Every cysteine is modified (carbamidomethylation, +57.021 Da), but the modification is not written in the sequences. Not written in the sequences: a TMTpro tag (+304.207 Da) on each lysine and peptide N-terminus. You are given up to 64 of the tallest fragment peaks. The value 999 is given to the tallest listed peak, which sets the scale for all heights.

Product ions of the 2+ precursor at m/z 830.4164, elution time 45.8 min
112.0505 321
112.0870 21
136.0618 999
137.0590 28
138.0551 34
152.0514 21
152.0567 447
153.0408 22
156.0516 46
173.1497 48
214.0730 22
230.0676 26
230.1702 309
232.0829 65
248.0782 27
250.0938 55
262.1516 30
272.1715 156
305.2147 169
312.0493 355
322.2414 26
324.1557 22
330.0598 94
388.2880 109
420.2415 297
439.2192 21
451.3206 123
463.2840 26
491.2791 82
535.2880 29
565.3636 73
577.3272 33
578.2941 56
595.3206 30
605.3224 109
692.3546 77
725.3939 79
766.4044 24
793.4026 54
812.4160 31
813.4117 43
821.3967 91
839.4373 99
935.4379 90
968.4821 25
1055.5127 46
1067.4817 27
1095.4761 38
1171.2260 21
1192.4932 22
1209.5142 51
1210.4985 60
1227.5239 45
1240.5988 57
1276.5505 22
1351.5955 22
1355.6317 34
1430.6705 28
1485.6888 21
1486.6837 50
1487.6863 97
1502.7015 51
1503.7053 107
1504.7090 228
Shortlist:
- DANSENCNK (confident)
Mods: only the fixed ones
Monoisotopic mass: 1658.8179 Da
Precursor error: +0.2 ppm
Share of listed intensity explained: 28%
Bonds covered: 8 of 8
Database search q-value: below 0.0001
Protein match: Desmoplakin (DSP, P15924)
Location: 1046-1054
Observed mass: 1658.818 Da
Order not fixed by the main ion series: none
Fragment ions: 305.2147: tag ion | 420.2415: b1 | 451.3206: y1 | 463.2840: a2 | 491.2791: b2 | 565.3636: y2 | 577.3272: a3 | 605.3224: b3 | 692.3546: b4 | 725.3939: y3 | 793.4026: a5 | 821.3967: b5 | 839.4373: y4 | 935.4379: b6 | 968.4821: y5 | 1055.5127: y6 | 1067.4817: a7 | 1095.4761: b7 | 1192.4932: b8-NH3 | 1209.5142: b8 | 1240.5988: y8

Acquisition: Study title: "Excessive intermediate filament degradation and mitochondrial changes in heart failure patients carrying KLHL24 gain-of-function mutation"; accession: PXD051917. Material from Homo sapiens was analysed. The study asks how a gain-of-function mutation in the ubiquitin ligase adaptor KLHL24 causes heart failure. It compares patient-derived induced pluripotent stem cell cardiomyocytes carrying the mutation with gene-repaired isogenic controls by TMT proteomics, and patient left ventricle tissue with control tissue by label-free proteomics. Digestion: trypsin. The mass spectrometer used was Orbitrap Exploris 480, with HCD as the fragmentation method.